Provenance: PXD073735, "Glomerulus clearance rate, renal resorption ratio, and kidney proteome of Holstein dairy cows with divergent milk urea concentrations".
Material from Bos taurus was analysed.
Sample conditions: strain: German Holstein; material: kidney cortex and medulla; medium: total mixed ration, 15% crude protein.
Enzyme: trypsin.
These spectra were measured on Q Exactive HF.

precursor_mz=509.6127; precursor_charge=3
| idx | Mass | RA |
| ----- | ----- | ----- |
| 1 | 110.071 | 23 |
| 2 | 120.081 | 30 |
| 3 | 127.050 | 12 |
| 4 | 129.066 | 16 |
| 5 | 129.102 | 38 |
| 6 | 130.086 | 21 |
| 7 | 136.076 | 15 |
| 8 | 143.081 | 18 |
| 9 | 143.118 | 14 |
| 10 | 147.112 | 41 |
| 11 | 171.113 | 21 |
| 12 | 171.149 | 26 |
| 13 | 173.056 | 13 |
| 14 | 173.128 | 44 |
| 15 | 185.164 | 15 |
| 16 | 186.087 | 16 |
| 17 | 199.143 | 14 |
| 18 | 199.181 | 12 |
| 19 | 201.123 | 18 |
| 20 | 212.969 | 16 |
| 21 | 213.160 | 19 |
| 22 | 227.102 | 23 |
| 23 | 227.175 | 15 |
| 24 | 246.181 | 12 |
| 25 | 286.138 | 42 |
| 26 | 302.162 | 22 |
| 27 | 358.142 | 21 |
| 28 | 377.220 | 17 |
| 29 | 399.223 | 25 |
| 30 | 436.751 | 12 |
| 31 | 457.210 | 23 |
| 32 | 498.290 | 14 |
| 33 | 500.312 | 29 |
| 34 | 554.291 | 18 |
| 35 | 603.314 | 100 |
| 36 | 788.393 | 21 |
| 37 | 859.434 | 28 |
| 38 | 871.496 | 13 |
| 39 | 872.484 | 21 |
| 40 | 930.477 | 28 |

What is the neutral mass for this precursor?
Evaluating 3 × (m/z − 1.00728) gives 1525.816 Da.

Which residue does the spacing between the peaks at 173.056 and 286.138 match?
That is a gap of 113.082, so it matches leucine or isoleucine (L/I) (residue mass 113.084).

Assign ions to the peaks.
147.11  y1 +K
246.18  y2 +V
377.22  y3 +M
603.31  y5 +PE
302.16  y5(2+)
788.39  y7 +GQ
859.43  y8 +A
930.48  y9 +A
173.06  b2 +GD
286.14  b3 +I
399.22  b4 +L
498.29  b5 +V
129.10  y1-H2O
130.09  y1-NH3
129.07  int AG
143.08  int AA
143.12  int VA-CO
171.11  int VA
171.15  int VV-CO
185.16  int LV-CO
186.09  int GQ
199.14  int VV
199.18  int IL-CO
213.16  int LV
227.10  int PE
227.18  int IL
358.14  int PEM
457.21  int PEMV

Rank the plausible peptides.
#1 GDILVVAAGQPEMVK [0.99]

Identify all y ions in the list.
y1, y2, y3, y5, y7, y8 and y9.